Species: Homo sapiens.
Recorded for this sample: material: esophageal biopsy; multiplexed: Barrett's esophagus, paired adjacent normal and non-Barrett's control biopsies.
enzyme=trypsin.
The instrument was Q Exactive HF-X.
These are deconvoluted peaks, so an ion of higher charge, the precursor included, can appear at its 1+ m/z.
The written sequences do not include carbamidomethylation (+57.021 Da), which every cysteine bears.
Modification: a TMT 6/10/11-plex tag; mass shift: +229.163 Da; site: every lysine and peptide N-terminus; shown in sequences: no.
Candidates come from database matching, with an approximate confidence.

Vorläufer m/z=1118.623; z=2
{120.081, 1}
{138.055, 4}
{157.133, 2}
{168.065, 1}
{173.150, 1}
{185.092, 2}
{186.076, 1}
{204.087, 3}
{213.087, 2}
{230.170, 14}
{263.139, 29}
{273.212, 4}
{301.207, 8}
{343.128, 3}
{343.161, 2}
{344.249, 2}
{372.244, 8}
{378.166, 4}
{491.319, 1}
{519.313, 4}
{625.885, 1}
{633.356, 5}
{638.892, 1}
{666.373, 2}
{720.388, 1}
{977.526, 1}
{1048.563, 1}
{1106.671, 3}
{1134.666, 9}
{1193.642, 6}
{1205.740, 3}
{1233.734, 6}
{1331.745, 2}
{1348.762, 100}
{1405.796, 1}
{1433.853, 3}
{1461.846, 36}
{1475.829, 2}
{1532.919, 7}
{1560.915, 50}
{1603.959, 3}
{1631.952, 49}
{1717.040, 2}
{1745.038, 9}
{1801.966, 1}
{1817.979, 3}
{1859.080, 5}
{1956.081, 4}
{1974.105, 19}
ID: AAFNSGKVDIVAINDPF (very strong)
Mods: only the fixed ones
Elemental formula: C97[13C]8H164N22[15N]2O29
Monoisotopic mass: 2235.2305 Da
Intensity explained: 93%
Backbone bonds with an ion: 14 of 16
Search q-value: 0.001
Source protein: Glyceraldehyde-3-phosphate dehydrogenase (GAPDH, P04406)
Position in protein: 21-37
Precursor neutral mass: 2235.231 Da
Order taken from the database: G6-K7, P16-F17
Interpreted peaks:
  263.139 y2
  378.166 y3
  301.207 b1
  372.244 b2
  519.313 b3
  633.356 b4
  720.388 b5
  1134.666 b7
  1233.734 b8
  1348.762 b9
  1461.846 b10
  1560.915 b11
  1631.952 b12
  1745.038 b13
  1859.080 b14
  1974.105 b15
  1331.745 b9-17
  666.373 b9-17(2+)
  1956.081 b15-18
  273.212 a1
  344.249 a2
  491.319 a3
  1106.671 a7
  1205.740 a8
  1433.853 a10
  1532.919 a11
  1603.959 a12
  1717.040 a13
  185.092 internal-DP-28
  213.087 internal-DP
  343.161 internal-IND
  120.081 immonium F
  230.170 intact tag